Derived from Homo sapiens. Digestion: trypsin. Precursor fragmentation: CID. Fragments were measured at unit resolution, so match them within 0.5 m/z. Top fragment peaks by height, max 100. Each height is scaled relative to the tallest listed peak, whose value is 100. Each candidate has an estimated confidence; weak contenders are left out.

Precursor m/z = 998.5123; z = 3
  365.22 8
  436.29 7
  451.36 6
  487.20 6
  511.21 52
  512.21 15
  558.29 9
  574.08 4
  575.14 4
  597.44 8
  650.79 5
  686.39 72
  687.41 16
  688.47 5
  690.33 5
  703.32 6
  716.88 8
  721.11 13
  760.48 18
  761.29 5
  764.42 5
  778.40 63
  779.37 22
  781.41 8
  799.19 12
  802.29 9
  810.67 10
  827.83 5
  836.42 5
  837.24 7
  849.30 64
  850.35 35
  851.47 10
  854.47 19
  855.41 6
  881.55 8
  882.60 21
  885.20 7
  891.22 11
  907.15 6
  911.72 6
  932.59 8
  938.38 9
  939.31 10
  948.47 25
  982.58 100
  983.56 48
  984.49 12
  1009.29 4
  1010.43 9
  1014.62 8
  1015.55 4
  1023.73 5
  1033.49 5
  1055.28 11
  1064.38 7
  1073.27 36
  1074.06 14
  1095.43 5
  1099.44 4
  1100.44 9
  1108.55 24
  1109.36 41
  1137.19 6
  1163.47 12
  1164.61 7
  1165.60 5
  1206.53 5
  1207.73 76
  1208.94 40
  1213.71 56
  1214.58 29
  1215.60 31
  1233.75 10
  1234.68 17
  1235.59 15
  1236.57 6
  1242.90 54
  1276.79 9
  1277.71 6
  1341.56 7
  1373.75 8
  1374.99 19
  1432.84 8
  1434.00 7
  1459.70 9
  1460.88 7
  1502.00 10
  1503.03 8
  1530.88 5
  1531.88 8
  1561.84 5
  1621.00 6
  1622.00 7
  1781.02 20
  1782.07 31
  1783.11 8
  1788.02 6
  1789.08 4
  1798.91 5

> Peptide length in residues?
The peptide is 28 residues long.

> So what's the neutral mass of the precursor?
Evaluating 3 × (m/z − 1.00728) gives 2992.515 Da.

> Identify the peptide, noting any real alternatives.
[TMT6plex]-GSIAQPAGAPQPQSTC[Carbamidomethyl]PPAVAGPLPTMY
Probability correct: 0.99
Other candidates: n/a

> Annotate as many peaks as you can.
b9 at 982.58; b11 at 1207.73; b5 at 686.39; y8 at 849.30; y7 at 778.40; y12 at 1213.71; y4 at 511.21; b9 iso1 at 983.56; b20²⁺ at 1073.27; y8 iso1 at 850.35; y12 iso1 at 1214.58; y9 at 948.47; b21²⁺ at 1108.55; y7 iso1 at 779.37; b16 at 1781.02; b7 at 854.47; b14²⁺ at 760.48; b5 iso1 at 687.41; y4 iso1 at 512.21; b16²⁺ at 891.22; b17²⁺ at 939.31; b4 at 558.29; a12 at 1276.79; b13²⁺ at 716.88; y13 at 1373.75; b13 at 1432.84; b19-H2O²⁺ at 1014.62; b13 iso1 at 1434.00; b15 iso1 at 1622.00; b15 at 1621.00; b7 iso1 at 855.41; b3 at 487.20; y6-H2O at 703.32; b22²⁺ at 1137.19; b19²⁺ at 1023.73; y15 at 1561.84

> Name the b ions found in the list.
b3, b4, b5, b7, b9, b11, b13, b14, b15, b16, b17, b19, b20, b21 and b22.

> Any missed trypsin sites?
None present.

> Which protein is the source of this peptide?
Neurogenic locus notch homolog protein 2 (NOTCH2, Q04721), residues 2313 to 2340.

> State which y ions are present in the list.
y4, y7, y8, y9, y12, y13 and y15.